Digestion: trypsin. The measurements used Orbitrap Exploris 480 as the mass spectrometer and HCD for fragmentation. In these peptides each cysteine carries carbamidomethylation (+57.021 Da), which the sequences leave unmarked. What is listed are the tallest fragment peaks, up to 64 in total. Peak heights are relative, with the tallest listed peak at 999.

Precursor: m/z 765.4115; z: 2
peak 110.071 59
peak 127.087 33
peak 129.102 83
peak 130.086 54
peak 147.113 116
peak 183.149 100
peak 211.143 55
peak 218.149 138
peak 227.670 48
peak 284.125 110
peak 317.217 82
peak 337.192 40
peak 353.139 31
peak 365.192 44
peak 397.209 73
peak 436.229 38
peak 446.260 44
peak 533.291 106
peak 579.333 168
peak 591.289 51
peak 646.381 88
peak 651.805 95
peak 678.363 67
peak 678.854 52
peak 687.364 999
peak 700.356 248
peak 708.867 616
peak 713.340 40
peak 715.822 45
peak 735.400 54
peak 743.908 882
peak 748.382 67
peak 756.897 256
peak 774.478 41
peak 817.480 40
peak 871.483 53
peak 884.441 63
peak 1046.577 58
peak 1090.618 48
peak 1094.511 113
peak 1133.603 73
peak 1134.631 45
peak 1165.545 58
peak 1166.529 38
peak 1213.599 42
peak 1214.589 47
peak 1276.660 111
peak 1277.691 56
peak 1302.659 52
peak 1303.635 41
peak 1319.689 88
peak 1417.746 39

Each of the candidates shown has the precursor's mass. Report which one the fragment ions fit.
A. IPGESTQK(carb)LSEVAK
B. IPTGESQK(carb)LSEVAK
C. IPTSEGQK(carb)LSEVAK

(A)
A count of matched b and y ions gives 16 for A, 13 for B and 13 for C.

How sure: very likely
Identified fragments: y1-H2O (129.10); y1-NH3 (130.09); y1 (147.11); a2 (183.15); b2 (211.14); y2 (218.15); int. PGE (284.13); y3 (317.22); b4 (397.21); y4 (446.26); y5 (533.29); y6 (646.38); y13-NH3 2+ (700.36); y13 2+ (708.87); b7 (713.34); precursor-NH3 2+ (756.90); y7 (817.48); b8 (884.44); y9 (1046.58); y10 (1133.60); b11 (1213.60); y12-NH3 (1302.66); y12 (1319.69)